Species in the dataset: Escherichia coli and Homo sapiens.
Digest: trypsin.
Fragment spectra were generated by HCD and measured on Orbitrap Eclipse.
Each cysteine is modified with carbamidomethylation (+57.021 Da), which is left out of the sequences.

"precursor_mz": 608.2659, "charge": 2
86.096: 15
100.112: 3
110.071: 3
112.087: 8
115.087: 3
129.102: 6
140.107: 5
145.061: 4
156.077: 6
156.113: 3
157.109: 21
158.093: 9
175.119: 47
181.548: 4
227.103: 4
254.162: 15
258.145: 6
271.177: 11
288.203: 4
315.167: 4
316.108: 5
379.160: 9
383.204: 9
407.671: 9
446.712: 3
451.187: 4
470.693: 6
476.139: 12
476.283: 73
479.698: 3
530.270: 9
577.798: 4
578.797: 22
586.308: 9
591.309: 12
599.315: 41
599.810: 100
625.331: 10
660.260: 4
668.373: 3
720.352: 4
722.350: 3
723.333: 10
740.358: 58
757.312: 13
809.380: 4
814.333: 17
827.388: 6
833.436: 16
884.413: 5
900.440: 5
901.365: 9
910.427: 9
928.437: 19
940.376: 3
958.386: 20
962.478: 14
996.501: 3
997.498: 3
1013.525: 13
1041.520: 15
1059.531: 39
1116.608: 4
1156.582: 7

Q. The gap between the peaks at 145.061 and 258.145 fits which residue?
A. Subtraction gives 113.084, which matches the residue mass of leucine or isoleucine (L/I) (113.084).

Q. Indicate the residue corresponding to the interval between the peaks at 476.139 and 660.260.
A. The gap is 184.121, which matches lysine (K) with propionylation, residue mass 184.121.

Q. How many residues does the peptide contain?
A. It has 11 residues.

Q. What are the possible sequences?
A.
* SGLGSGPK(prop)CCH [90%]

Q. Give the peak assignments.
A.
86.096 L/I immonium
110.071 H immonium
145.061 b2
156.077 y1
258.145 b3
315.167 b4
316.108 y2
379.160 y5++
407.671 y6++
451.187 y7++
470.693 y8-H2O++
476.139 y3
479.698 y8++
660.260 y4
757.312 y5
814.333 y6
901.365 y7
940.376 y8-H2O
958.386 y8

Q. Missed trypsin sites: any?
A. None.